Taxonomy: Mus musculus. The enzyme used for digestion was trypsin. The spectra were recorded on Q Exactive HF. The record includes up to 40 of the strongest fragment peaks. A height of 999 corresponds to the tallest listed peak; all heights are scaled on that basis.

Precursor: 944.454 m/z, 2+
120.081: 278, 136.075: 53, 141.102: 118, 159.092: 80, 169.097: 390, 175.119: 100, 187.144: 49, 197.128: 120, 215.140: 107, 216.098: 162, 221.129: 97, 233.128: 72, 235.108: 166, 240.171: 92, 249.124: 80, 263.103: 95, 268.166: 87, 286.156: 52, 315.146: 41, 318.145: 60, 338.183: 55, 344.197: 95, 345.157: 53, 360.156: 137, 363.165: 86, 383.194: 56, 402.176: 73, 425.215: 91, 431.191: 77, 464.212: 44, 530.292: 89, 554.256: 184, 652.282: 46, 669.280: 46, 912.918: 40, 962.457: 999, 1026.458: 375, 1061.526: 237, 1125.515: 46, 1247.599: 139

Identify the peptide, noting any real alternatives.
#1 ITFSQWVPLM(ox)DESYR (confidence 99%)

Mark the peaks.
962.457: y8-64
1026.458: y8
120.081: immonium F
1061.526: y9-64
554.256: y4
1247.599: y10-64
197.128: b2-18
215.140: b2
175.119: y1
344.197: b3-18
425.215: y3
363.165: int(FSQ)
159.092: immonium W
402.176: int(SQW)
338.183: y2
136.075: immonium Y
345.157: int(FSQ-18)
187.144: a2
1125.515: y9
669.280: y5
464.212: int(TFSQ)

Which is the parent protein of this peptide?
Bifunctional epoxide hydrolase 2 (Ephx2, P34914), residues 58 to 72.

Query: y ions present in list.
y1, y2, y3, y4, y5, y8 and y9.